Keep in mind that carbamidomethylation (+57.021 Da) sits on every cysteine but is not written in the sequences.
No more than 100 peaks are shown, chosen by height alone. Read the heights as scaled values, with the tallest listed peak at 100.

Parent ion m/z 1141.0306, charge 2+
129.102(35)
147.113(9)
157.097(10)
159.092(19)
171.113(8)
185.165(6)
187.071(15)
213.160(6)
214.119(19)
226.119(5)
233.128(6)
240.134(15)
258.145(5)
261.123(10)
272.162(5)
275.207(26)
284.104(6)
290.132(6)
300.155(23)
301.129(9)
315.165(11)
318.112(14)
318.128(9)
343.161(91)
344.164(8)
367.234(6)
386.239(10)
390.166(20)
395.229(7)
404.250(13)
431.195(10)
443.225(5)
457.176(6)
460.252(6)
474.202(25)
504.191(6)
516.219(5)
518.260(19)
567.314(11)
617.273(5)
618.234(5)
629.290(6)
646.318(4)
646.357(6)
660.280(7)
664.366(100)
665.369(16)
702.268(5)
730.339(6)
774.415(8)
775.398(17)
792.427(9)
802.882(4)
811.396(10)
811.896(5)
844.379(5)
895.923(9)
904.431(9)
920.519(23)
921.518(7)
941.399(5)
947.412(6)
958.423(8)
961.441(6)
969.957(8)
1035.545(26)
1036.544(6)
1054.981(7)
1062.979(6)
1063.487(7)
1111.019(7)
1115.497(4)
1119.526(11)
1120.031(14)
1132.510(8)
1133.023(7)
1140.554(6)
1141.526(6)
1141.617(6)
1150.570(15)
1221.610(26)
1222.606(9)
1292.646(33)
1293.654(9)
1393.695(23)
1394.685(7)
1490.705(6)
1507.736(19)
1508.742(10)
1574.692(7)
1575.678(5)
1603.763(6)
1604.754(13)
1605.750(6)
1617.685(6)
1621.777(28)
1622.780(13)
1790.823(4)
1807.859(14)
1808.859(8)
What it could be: {"[Carbamyl]-LGEMWNNTAADDKQPYEKK": 0.99}
Calculated mass: 2280.0481 Da; Precursor mass error: -0.6 ppm; Intensity explained: 81%; Bonds covered: 18 of 18; Source protein: High mobility group protein B1 (HMGB1, P09429); Taxon: Homo sapiens
Matched peaks:
- 129.102: a1
- 147.113: y1
- 157.097: b1
- 159.092: imm W
- 187.071: int(GE)
- 214.119: b2
- 226.119: int(QP)
- 233.128: int(PY-CO)
- 240.134: int(EK-H2O)
- 258.145: int(EK)
- 261.123: int(PY)
- 275.207: y2
- 290.132: int(MW-CO)
- 301.129: int(WN)
- 315.165: a3
- 318.112: int(GEM)
- 318.128: int(MW)
- 343.161: b3
- 344.164: b3+i
- 386.239: y3-H2O
- 390.166: int(PYE)
- 404.250: y3
- 474.202: b4
- 504.191: int(GEMW)
- 516.219: int(WNNT)
- 518.260: int(PYEK)
- 567.314: y4
- 646.357: y5-H2O
- 660.280: b5
- 664.366: y5
- 665.369: y5+i
- 774.415: y6-H2O
- 775.398: y6-NH3
- 792.427: y6
- 802.882: y14-NH3²⁺
- 811.396: y14²⁺
- 811.896: y14²⁺+i
- 895.923: y15-NH3²⁺
- 904.431: y15²⁺
- 920.519: y7
- 921.518: y7+i
- 961.441: y16-NH3²⁺
- 969.957: y16²⁺
- 1035.545: y8
- 1036.544: y8+i
- 1062.979: y18²⁺
- 1063.487: y18²⁺+i
- 1132.510: precursor-NH3²⁺
- 1150.570: y9
- 1221.610: y10
- 1222.606: y10+i
- 1292.646: y11
- 1293.654: y11+i
- 1393.695: y12
- 1490.705: y13-NH3
- 1507.736: y13
- 1508.742: y13+i
- 1603.763: y14-H2O
- 1604.754: y14-NH3
- 1605.750: y14-NH3+i
- 1617.685: b14
- 1621.777: y14
- 1622.780: y14+i
- 1790.823: y15-NH3
- 1807.859: y15
- 1808.859: y15+i

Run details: Material from Homo sapiens was analysed. Recorded for this sample: clinical group: histologically normal; time: fetal; material: testis; extract: basic reversed-phase peptide fractionation; method: basic reversed-phase fractionation, LTQ Orbitrap Elite; fraction: 01. Peptides were produced with trypsin as the protease. Precursors were fragmented using HCD.